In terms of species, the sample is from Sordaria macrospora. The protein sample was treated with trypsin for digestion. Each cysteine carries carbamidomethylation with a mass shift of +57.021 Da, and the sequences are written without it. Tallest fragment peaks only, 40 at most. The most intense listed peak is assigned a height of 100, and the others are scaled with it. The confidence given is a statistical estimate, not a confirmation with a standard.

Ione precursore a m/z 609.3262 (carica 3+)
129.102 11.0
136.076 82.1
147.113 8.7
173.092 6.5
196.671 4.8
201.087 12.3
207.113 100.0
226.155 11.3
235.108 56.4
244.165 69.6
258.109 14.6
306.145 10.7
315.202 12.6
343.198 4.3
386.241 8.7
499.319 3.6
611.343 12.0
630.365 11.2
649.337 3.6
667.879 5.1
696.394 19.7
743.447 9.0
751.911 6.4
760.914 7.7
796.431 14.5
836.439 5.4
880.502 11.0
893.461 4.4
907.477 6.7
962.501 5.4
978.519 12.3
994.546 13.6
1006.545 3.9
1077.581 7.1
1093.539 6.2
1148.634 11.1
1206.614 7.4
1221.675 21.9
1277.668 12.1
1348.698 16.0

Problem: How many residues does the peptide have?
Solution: Residues: 18.

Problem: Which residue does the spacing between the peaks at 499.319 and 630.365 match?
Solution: They sit 131.046 apart, and that matches methionine (M) (residue mass 131.040).

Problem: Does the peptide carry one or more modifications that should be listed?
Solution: No modification to report.

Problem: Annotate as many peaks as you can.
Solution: 147.11 = y1, 244.17 = y2, 315.20 = y3, 386.24 = y4, 499.32 = y5, 630.37 = y6, 743.45 = y7, 880.50 = y8, 994.55 = y9, 1221.68 = y12, 611.34 = y12^2+, 667.88 = y13^2+, 696.39 = y14^2+, 760.91 = y15^2+, 796.43 = y16^2+, 235.11 = b2, 306.15 = b3, 129.10 = y1-H2O, 226.16 = y2-H2O, 751.91 = y15-H2O^2+, 207.11 = a2, 173.09 = internal-AE-CO, 201.09 = internal-AE, 258.11 = internal-AEG, 136.08 = imm. Y

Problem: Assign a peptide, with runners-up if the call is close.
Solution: AYAEGLGGLNHIMIAAPK
Confidence: 99%
Also possible: none found